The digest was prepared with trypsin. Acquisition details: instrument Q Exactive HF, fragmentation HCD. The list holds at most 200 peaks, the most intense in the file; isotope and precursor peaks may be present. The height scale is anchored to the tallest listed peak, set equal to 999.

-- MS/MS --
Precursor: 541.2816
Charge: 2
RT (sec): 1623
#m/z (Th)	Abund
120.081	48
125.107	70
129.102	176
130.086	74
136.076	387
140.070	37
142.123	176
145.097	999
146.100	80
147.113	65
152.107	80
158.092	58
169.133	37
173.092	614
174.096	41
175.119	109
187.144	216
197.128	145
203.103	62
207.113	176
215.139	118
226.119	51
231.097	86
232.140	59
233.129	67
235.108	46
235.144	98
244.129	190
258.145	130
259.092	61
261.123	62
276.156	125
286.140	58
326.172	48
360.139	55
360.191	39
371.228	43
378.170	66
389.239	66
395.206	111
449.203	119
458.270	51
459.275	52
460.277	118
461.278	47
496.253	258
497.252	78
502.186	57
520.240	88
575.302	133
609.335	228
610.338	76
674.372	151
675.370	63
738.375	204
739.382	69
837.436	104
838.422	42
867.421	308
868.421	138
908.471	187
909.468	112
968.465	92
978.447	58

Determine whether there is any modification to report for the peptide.
No reportable modification.

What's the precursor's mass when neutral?
Neutral mass: 1080.549 Da; formula: (m/z − 1.00728) × 2.

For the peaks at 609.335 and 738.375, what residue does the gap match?
The gap amounts to 129.040; the matching residue is glutamate (E) at residue mass 129.043.

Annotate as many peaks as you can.
immonium Y (136.076); y1-NH3 (158.092); y1 (175.119); a2 (187.144); b2-H2O (197.128); b2 (215.139); y2 (232.140); b3-H2O (326.172); internal TEE (360.139); y3 (395.206); y4 (496.253); y4 13C (497.252); y5 (609.335); y5 13C (610.338); y6 (738.375); y6 13C (739.382); y7 (867.421); y7 13C (868.421); y8 (968.465)

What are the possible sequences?
LTEEITYGR (very high)